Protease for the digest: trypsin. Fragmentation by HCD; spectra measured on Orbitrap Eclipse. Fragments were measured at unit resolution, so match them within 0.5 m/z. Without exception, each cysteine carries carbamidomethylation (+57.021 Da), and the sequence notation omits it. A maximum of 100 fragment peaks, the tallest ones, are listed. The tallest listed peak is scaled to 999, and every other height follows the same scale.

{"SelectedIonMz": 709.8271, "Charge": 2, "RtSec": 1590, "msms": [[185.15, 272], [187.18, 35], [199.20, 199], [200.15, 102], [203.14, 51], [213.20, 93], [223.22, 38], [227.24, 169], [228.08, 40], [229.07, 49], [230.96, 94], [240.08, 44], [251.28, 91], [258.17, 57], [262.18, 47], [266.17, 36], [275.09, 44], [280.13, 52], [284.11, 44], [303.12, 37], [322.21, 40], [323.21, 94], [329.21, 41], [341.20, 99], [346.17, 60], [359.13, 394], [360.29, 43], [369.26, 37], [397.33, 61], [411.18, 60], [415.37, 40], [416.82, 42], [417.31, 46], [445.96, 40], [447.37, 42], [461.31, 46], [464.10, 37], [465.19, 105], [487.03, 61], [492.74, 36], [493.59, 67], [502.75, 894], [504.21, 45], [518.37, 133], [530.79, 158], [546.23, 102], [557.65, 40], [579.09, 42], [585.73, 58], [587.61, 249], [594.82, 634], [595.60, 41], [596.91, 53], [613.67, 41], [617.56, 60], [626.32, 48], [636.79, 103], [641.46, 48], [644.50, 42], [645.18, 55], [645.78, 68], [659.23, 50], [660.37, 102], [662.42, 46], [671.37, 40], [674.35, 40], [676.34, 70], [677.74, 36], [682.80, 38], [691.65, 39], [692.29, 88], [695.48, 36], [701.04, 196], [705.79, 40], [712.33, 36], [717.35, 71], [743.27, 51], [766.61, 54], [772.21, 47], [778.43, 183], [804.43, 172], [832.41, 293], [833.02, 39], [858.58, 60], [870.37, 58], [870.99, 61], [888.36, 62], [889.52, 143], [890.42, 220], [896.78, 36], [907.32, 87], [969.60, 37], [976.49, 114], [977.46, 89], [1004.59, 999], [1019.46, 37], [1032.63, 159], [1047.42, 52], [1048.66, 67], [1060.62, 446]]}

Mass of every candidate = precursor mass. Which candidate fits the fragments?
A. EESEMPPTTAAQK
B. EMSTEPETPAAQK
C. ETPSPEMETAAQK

It's C: ETPSPEMETAAQK.

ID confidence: 0.99
Ions assigned:
275.09	y2
346.17	y3
417.31	y4
518.37	y5
778.43	y7
907.32	y8
1004.59	y9
502.75	y9 2+
546.23	y10 2+
594.82	y11 2+
230.96	b2
415.37	b4
641.46	b6
258.17	y2-NH3
329.21	y3-NH3
889.52	y8-H2O
890.42	y8-NH3
213.20	b2-H2O
397.33	b4-H2O
203.14	a2
701.04	precursor-H2O 2+